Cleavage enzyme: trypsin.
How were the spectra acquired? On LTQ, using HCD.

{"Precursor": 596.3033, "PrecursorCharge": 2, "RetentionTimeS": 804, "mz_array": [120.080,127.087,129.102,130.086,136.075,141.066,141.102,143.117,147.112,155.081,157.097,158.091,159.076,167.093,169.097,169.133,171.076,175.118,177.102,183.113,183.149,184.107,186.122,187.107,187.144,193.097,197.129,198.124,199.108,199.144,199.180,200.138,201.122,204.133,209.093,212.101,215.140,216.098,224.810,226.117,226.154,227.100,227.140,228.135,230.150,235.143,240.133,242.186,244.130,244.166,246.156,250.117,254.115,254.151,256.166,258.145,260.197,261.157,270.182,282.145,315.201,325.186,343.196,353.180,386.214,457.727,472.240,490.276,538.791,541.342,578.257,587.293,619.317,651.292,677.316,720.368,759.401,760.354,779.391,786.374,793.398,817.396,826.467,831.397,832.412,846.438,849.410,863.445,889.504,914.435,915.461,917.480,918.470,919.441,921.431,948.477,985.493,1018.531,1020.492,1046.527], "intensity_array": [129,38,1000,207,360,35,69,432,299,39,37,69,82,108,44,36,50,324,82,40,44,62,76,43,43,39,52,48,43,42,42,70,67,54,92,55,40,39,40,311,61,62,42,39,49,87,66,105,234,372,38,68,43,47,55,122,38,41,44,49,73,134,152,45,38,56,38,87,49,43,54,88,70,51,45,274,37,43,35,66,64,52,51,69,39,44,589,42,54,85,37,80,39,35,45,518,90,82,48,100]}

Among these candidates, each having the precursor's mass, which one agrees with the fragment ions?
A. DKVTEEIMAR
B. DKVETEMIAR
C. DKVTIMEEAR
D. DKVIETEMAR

Chosen: B (DKVETEMIAR).

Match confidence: 99%
Ion assignments: 158.09 is y1-NH3+; 175.12 is y1+; 226.12 is b2-H2O+; 227.10 is b2-NH3+; 244.13 is b2+; 246.16 is y2+; 315.20 is a3+; 325.19 is b3-H2O+; 343.20 is b3+; 472.24 is b4+; 490.28 is y4+; 538.79 is y9++; 587.29 is precursor-H2O++; 619.32 is y5+; 720.37 is y6+; 831.40 is y7-H2O+; 849.41 is y7+; 948.48 is y8+